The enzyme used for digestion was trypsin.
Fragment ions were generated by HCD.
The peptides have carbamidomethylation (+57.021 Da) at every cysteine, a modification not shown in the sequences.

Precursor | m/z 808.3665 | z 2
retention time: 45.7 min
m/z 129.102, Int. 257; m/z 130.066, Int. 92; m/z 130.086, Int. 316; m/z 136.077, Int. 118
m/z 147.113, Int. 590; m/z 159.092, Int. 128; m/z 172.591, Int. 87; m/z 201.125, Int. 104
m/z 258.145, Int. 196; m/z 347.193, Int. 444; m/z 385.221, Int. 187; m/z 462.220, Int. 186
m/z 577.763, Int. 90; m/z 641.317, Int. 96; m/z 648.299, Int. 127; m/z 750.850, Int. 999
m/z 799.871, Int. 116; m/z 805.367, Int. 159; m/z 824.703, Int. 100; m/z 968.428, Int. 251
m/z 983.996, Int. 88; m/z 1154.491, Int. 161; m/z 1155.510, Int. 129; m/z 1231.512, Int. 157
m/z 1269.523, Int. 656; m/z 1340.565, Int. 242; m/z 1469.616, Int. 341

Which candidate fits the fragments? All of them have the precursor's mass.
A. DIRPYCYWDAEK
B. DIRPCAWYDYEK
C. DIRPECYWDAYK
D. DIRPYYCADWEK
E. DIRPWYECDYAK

Chosen: A (DIRPYCYWDAEK). Match counts for b and y ions: 14 for A, 6 for B, 5 for C, 9 for D and 5 for E.

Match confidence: 0.99
Peak identities: 129.102 is y1-H2O, 130.086 is y1-NH3, 136.077 is imm Y, 147.113 is y1, 159.092 is imm W, 201.125 is a2, 258.145 is y2-H2O, 347.193 is y3, 385.221 is b3, 462.220 is y4, 577.763 is b8²⁺, 648.299 is y5, 750.850 is y11²⁺, 805.367 is b6, 968.428 is b7, 1154.491 is b8, 1231.512 is y9, 1269.523 is b9, 1340.565 is b10, 1469.616 is b11